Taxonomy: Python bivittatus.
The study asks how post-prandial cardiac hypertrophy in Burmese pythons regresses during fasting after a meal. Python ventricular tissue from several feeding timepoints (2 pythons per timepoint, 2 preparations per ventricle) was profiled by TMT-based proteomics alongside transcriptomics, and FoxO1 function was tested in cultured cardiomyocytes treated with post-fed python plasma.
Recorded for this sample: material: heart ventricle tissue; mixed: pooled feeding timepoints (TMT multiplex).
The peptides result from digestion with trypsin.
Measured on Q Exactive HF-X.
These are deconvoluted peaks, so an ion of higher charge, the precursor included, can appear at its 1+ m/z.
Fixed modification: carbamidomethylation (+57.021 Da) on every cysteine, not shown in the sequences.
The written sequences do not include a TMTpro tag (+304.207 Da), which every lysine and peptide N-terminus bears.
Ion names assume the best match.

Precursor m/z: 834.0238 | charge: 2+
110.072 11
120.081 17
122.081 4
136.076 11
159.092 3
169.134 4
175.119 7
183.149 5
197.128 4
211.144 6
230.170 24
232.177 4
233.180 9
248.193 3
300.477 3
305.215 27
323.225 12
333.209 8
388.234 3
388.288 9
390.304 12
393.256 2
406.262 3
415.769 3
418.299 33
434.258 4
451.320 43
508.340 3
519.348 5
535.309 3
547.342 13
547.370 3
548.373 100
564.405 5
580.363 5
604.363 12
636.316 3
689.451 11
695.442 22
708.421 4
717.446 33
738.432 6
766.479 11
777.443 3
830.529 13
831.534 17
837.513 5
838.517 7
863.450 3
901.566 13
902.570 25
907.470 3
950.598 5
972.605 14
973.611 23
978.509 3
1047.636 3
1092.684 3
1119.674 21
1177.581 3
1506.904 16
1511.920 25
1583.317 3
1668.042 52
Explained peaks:
- 451.320: y1 +K
- 548.373: y2 +P
- 695.442: y3 +F
- 766.479: y4 +A
- 837.513: y5 +A
- 950.598: y6 +L
- 418.299: b1 +I
- 547.342: b2 +E
- 604.363: b3 +G
- 717.446: b4 +L
- 830.529: b5 +L
- 901.566: b6 +A
- 972.605: b7 +A
- 1119.674: b8 +F
- 390.304: a1
- 519.348: a2
- 689.451: a4
- 120.081: imm F
- 305.215: intact tag
Candidates: {"IEGLLAAFPK": "99%"}
PTMs: only the fixed ones
Calculated monoisotopic mass: 1666.0315 Da
Explained intensity: 53%
Protein: Coatomer subunit delta (ARCN1, A0A9F2KUM3)
Position in protein: 6-15
Taxon: Python bivittatus
Measured neutral mass: 1666.033 Da
Residues whose order the peaks leave open: none